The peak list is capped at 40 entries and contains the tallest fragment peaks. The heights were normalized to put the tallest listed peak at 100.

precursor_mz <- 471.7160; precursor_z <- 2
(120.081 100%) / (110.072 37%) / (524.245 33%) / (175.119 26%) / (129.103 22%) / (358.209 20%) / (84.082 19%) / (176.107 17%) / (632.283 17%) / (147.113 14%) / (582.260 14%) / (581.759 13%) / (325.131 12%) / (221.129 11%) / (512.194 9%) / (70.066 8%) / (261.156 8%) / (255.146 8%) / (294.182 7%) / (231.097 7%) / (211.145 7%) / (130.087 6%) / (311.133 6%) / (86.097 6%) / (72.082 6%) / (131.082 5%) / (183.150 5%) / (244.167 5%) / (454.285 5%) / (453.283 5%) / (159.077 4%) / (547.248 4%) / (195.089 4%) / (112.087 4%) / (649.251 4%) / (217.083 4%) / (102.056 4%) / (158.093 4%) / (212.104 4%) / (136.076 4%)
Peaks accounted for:
- 147.113: y_1 +K
- 294.182: y_2 +F
- 195.089: b_2 +HG
- 512.194: b_5 +DMA
- 649.251: b_6 +H
- 325.131: b_6 2+
- 129.103: y_1-H2O
- 130.087: y_1-NH3
- 84.082: immonium K-NH3
- 110.072: immonium H
- 120.081: immonium F
ID: HGDMAHFK (high)
Elemental formula: C41H59N13O11S
Precursor error: -0.3 ppm
Matched intensity: 47%
Bonds covered: 4 of 7
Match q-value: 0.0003
Protein: Aminomethyltransferase (Esi_0046_0033, D7G1U3)
Species: Ectocarpus siliculosus
Observed mass: 941.417 Da
Residues whose order the peaks leave open: H1-G2, D3-A5

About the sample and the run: Sample source (organism): Ectocarpus siliculosus. Digested with trypsin. The mass spectrometer used was Q Exactive HF-X, with HCD as the fragmentation method.